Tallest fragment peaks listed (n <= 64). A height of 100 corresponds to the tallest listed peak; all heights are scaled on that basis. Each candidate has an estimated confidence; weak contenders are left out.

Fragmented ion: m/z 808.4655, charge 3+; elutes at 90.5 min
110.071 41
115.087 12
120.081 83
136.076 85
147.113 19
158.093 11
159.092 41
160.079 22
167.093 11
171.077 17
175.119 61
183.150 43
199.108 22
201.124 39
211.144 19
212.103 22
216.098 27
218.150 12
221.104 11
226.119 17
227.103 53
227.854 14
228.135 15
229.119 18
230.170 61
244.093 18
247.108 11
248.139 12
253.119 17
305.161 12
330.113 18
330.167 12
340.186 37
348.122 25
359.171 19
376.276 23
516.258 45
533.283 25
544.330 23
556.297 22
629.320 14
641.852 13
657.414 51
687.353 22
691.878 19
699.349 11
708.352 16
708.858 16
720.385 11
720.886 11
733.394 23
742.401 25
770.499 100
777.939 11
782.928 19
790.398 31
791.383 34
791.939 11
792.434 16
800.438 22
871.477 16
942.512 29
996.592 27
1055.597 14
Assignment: (+229.16)-QSVLIPELATSLAALNGNVQR 99%
Mods: a TMT 6/10/11-plex tag on the N-terminus; Monoisotopic mass: 2422.3747 Da; Backbone bonds with an ion: 10 of 20; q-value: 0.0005; Protein: LP02352p (Dmel\CG18596, Q9VD22); Taxon: Drosophila melanogaster; Precursor neutral mass: 2422.375 Da; Stretches of unproven order: Q1-V3, P6-E7, L8-S11, N16-Q20
Matched peaks: 175.119 (y1), 687.353 (y6), 800.438 (y7), 871.477 (y8), 942.512 (y9), 1055.597 (y10), 544.330 (b3), 657.414 (b4), 770.499 (b5), 996.592 (b7), 158.093 (y1-NH3), 340.186 (internal-IPE), 230.170 (cleaved tag)

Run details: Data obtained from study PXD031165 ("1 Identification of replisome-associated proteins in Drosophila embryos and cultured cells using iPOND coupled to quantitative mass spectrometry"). This sample is of Drosophila melanogaster origin. The sample: extract: iPOND streptavidin pull-down of EdU-labelled nascent chromatin; multiplexed conditions: EdU pulse and thymidine chase replicates. Digestion was done with trypsin. Note that fragmentation was by HCD.